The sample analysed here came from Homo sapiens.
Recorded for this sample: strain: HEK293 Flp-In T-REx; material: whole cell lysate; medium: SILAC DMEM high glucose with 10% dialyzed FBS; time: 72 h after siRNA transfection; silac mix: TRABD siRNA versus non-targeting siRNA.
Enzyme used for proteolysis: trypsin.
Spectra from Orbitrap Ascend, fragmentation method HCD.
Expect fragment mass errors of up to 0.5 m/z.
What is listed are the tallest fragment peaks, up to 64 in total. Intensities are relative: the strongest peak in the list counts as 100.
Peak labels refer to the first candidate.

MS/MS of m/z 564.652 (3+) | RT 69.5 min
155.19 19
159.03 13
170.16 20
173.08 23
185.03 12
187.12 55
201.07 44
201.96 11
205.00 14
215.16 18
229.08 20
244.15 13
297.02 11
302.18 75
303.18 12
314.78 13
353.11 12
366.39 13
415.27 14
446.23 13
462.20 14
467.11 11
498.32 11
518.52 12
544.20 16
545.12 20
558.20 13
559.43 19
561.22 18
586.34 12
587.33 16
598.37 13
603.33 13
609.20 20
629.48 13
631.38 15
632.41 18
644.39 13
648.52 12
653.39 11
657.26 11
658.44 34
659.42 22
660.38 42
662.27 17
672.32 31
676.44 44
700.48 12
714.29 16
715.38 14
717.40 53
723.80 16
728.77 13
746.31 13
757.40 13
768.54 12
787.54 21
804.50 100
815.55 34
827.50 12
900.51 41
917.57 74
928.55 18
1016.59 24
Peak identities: 155.19: y_1, 187.12: a_2, 215.16: b_2, 302.18: y_2, 415.27: y_3, 498.32: y_4-H2O, 586.34: y_5-NH3, 603.33: y_5, 658.44: b_6-H2O, 660.38: y_6, 676.44: b_6, 717.40: y_7, 757.40: b_7-H2O, 804.50: y_8, 917.57: y_9, 1016.59: y_10
Candidate: TLFSNIVLSGGSTLFK(+8.01)
Est. probability: 99%
Mods: a heavy SILAC label on K16
Formula: C72[13C]6H126N16[15N]2O23
Theoretical neutral mass: 1690.9385 Da
Intensity explained: 43%
Bonds covered: 10 of 15
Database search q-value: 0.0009